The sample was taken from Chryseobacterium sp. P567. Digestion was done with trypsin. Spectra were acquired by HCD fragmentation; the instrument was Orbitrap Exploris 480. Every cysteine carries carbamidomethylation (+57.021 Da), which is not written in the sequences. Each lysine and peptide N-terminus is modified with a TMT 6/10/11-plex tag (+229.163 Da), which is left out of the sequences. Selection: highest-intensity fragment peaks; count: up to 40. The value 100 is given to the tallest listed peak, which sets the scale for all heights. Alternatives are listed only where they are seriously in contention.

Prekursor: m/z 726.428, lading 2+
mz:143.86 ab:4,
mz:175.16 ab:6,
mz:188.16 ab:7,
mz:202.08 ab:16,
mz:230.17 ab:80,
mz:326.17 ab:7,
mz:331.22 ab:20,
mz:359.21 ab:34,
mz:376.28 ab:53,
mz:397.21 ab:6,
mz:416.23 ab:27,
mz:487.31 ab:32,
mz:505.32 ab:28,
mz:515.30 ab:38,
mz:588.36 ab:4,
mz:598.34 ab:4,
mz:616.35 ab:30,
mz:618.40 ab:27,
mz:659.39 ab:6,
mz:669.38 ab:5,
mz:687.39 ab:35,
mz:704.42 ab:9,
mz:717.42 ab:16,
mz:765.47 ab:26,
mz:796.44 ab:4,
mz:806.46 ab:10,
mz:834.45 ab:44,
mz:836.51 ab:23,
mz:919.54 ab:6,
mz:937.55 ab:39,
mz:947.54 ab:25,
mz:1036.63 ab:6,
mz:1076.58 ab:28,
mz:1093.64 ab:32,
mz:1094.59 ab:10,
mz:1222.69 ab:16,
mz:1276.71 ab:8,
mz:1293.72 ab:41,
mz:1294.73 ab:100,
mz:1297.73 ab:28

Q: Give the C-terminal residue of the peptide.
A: Residue: lysine (K).

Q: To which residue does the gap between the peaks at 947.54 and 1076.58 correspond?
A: For a gap of 129.04, the match is glutamate (E), with residue mass 129.04.

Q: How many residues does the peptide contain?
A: Its length is 9 residues.

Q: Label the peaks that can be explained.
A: 230.17 (tag ion); 331.22 (a1); 359.21 (b1); 376.28 (y1); 416.23 (b2); 487.31 (a3); 505.32 (y2); 515.30 (b3); 588.36 (a4); 598.34 (b4-H2O); 616.35 (b4); 618.40 (y3); 659.39 (a5); 669.38 (b5-H2O); 687.39 (b5); 717.42 (p-H2O 2+); 765.47 (y4); 806.46 (a6); 834.45 (b6); 836.51 (y5); 919.54 (y6-H2O); 937.55 (y6); 947.54 (b7); 1036.63 (y7); 1076.58 (b8); 1093.64 (y8)

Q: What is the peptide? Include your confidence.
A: EGVTAFLEK [0.99]

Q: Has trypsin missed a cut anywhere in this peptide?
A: There are none.